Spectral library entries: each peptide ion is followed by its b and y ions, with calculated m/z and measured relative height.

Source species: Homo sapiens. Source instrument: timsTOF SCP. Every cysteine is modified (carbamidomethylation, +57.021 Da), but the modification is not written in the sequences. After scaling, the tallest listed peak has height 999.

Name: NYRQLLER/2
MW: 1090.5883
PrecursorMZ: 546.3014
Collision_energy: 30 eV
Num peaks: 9
304.162 364 y2
417.246 906 y3
434.215 710 b3
530.330 700 y4
562.273 999 b4
658.388 514 y5
675.357 756 b5
788.441 765 b6
917.484 775 b7

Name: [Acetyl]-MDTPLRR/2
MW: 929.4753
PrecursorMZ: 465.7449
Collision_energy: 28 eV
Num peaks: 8
289.085 293 b2
331.220 440 y2
390.133 999 b3
444.304 243 y3
541.357 593 y4
642.405 56 y5
756.371 265 b6
757.432 508 y6

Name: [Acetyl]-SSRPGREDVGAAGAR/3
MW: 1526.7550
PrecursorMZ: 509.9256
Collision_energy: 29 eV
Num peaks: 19
303.178 220 y3
342.183 620 b6^2
373.183 220 b3
374.215 661 y4
445.252 420 y5
464.218 861 b8^2
470.236 475 b4
502.273 386 y6
527.257 255 b5
529.771 596 y11^2
542.263 320 b10^2
577.781 324 b11^2
578.297 999 y12^2
601.342 403 y7
613.300 431 b12^2
641.810 389 b13^2
677.329 231 b14^2
716.369 413 y8
845.411 227 y9

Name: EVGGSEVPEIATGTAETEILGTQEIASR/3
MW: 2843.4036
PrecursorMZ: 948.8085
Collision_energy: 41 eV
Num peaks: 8
575.315 999 y5
658.304 415 b7
703.373 943 y6
804.421 561 y7
861.442 584 y8
974.527 606 y9
997.484 808 b10
1216.653 808 y11

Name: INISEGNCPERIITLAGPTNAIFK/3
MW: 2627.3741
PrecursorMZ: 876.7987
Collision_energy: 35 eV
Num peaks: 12
635.796 852 b11^2
748.880 975 b13^2
790.446 975 y7
799.404 950 b14^2
847.467 549 y8
855.946 410 b15^2
871.004 843 y16^2
888.388 500 b8
918.504 622 y9
919.975 982 b17^2
1101.073 999 y20^2
1144.589 843 y21^2